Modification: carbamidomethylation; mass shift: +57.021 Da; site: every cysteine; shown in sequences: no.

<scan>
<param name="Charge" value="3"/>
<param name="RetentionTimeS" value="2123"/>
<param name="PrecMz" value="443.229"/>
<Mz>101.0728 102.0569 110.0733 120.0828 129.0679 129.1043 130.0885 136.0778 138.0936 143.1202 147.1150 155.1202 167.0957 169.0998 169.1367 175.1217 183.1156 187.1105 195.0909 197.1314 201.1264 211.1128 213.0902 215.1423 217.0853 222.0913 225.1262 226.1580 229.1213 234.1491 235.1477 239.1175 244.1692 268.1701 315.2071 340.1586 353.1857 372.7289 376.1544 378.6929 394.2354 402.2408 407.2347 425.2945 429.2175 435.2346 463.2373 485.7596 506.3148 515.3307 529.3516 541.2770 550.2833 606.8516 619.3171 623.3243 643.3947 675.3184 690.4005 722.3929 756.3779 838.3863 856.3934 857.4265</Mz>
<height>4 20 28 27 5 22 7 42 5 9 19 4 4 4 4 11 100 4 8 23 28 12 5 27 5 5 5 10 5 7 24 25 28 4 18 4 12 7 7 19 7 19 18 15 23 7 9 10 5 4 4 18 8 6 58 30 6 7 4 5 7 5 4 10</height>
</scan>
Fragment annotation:
m/z 102.0569: a1
m/z 110.0733: H immonium
m/z 129.1043: y1-H2O
m/z 130.0885: y1-NH3
m/z 136.0778: Y immonium
m/z 147.1150: y1
m/z 201.1264: a2
m/z 211.1128: b2-H2O
m/z 226.1580: y2-H2O
m/z 229.1213: b2
m/z 244.1692: y2
m/z 340.1586: b3-H2O
m/z 376.1544: internal PDY
m/z 378.6929: y6++
m/z 407.2347: y3
m/z 429.2175: y7++
m/z 485.7596: y8++
m/z 541.2770: y9-H2O++
m/z 550.2833: y9++
m/z 619.3171: y5
m/z 756.3779: y6
m/z 857.4265: y7
Assignment: EVEITHPDYPK (almost certain)
PTMs: none; Theoretical neutral mass: 1326.6456 Da; Order taken from the database: E1-V2, P7-D8

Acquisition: Recorded for this sample: material: bacterial cells; medium: meat simulation medium; time: exponential growth phase. The sample was digested using trypsin. MS instrument: Q Exactive HF-X | fragmentation: HCD.